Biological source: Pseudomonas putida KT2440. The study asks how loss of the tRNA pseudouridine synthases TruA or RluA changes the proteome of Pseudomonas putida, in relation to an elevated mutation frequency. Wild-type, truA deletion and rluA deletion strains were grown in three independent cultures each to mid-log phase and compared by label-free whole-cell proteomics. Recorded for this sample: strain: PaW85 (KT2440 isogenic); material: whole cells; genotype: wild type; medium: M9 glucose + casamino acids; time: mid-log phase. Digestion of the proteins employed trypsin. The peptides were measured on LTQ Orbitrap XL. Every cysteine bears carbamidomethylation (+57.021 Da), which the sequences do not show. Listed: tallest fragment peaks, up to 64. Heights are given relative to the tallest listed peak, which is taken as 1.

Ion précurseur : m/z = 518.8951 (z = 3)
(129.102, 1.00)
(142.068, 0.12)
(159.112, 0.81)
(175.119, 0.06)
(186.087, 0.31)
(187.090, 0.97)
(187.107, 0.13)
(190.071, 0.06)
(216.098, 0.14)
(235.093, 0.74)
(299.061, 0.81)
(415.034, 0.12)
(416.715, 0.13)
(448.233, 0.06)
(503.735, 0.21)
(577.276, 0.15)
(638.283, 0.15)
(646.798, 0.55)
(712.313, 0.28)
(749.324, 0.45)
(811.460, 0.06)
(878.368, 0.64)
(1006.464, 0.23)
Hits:
  MMNTAKEGDEAMAR (prob. 99%)
PTMs: none
Cleavages seen: 8 of 13
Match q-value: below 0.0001
Source protein: Flagellar basal-body rod protein FlgF (flgF, Q88ER7)
Location: 228-241
Organism: Pseudomonas putida
Order not shown by the fragments: N3-A5, G8-D9, A11-A13
Annotation:
175.119 → y1+
216.098 → int NT
235.093 → a2+
448.233 → y4+
503.735 → y9++
577.276 → y5+
638.283 → y12-NH3++
646.798 → y12++
712.313 → y13++
749.324 → y7+
878.368 → y8+
1006.464 → y9+